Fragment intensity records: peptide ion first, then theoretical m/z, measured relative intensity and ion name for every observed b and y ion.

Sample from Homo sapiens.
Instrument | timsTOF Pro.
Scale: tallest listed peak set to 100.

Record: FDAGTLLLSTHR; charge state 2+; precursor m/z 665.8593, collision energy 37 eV
* 263.103: 82 <b2>
* 312.178: 30 <y2>
* 334.140: 66 <b3>
* 413.226: 28 <y3>
* 492.209: 30 <b5>
* 500.258: 48 <y4>
* 613.342: 100 <y5>
* 718.377: 5 <b7>
* 726.426: 76 <y6>
* 831.461: 56 <b8>
* 839.510: 63 <y7>
* 940.557: 40 <y8>
* 997.579: 58 <y9>
* 1068.616: 32 <y10>
* 1183.643: 41 <y11>

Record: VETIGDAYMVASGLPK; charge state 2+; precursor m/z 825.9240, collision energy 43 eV
* 244.166: 50 <y2>
* 330.166: 100 <b3>
* 357.250: 43 <y3>
* 414.271: 39 <y4>
* 500.271: 40 <b5>
* 501.303: 39 <y5>
* 572.340: 4 <y6>
* 615.298: 58 <b6>
* 671.409: 35 <y7>
* 686.336: 44 <b7>
* 802.449: 46 <y8>
* 965.512: 21 <y9>
* 1036.550: 26 <y10>
* 1150.545: 26 <b11>
* 1151.577: 37 <y11>
* 1208.598: 42 <y12>
* 1237.577: 15 <b12>
* 1321.682: 24 <y13>
* 1422.730: 24 <y14>

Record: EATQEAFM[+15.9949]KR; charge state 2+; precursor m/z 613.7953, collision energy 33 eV
* 450.249: 35 <y3>
* 559.236: 100 <b5>
* 597.318: 25 <y4>
* 630.273: 35 <b6>
* 668.355: 24 <y5>
* 797.397: 64 <y6>
* 925.456: 35 <y7>

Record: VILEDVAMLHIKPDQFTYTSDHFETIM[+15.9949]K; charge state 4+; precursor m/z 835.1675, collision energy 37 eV
* 326.244: 56 <b3>
* 407.232: 66 <y3>
* 612.782: 83 <y10(2+)>
* 637.323: 50 <y5>
* 784.391: 65 <y6>
* 921.450: 100 <y7>
* 988.441: 88 <y16(2+)>
* 1052.488: 90 <y17(2+)>
* 1109.030: 83 <y18(2+)>
* 1123.509: 8 <y9>
* 1177.560: 43 <y19(2+)>
* 1299.622: 68 <y21(2+)>

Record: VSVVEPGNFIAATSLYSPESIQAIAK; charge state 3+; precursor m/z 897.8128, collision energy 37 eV
* 331.234: 60 <y3>
* 385.245: 82 <b4>
* 478.774: 68 <y9(2+)>
* 514.287: 52 <b5>
* 522.290: 88 <y10(2+)>
* 668.361: 65 <b7>
* 730.446: 79 <y7>
* 825.441: 100 <y16(2+)>
* 929.473: 75 <b9>
* 955.517: 70 <y18(2+)>
* 956.541: 56 <y9>
* 1042.557: 44 <b10>
* 1043.573: 56 <y10>
* 1089.576: 58 <y21(2+)>
* 1113.594: 44 <b11>
* 1154.097: 69 <y22(2+)>
* 1206.636: 8 <y11>
* 1319.721: 41 <y12>
* 1485.795: 34 <b15>

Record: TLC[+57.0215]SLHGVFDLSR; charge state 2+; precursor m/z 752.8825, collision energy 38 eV
* 375.235: 60 <y3>
* 462.202: 63 <b4>
* 575.286: 59 <b5>
* 637.330: 44 <y5>
* 712.345: 50 <b6>
* 736.399: 9 <y6>
* 793.420: 33 <y7>
* 930.479: 100 <y8>
* 1043.563: 46 <y9>
* 1130.530: 26 <b10>
* 1130.595: 77 <y10>
* 1290.626: 35 <y11>

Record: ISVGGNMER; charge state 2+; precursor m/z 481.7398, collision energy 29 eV
* 549.245: 39 <y4>
* 606.266: 49 <y5>
* 663.288: 66 <y6>
* 762.356: 40 <y7>
* 849.388: 100 <y8>